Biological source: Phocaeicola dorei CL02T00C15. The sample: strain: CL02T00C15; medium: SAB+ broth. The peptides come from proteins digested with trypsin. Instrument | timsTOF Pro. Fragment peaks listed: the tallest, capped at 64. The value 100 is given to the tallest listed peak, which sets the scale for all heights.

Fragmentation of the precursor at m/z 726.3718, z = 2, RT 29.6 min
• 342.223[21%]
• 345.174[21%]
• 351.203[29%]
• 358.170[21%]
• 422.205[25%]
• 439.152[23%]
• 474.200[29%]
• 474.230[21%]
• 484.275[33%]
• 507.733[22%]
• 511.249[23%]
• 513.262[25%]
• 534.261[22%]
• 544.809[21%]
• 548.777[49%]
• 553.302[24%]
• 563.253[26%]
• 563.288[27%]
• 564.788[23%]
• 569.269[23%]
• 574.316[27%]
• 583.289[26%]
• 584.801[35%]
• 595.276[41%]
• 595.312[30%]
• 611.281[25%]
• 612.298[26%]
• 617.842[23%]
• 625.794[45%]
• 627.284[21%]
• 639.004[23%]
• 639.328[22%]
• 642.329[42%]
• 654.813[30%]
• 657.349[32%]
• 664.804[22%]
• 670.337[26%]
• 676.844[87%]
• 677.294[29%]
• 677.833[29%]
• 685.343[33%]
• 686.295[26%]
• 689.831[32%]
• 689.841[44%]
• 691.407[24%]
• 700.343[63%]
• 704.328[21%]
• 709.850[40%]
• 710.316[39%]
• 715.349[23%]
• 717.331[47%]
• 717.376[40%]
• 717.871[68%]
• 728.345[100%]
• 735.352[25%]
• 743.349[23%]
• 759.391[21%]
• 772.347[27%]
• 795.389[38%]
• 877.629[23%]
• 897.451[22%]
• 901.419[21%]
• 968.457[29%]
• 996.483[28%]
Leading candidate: VKNDTVTVEDGFK
Reliability: highly likely
Alternatives: nothing close
Theoretical neutral mass: 1450.7304 Da | Error: -0.9 ppm | Matched intensity: 17% | Bonds covered: 4 of 12 | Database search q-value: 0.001 | From protein: Uncharacterized protein (CE91St7_28450, A0A076ILE5) | Location: 26-38 | Observed mass: 1450.729 Da | Order taken from the database: K2-V6, T7-V8, E9-D10, G11-K13
Annotation: y3 351.203 | y5 595.276 | b6 657.349 | y12++ 676.844 | p-H2O++ 717.376 | p-NH3++ 717.871 | y7 795.389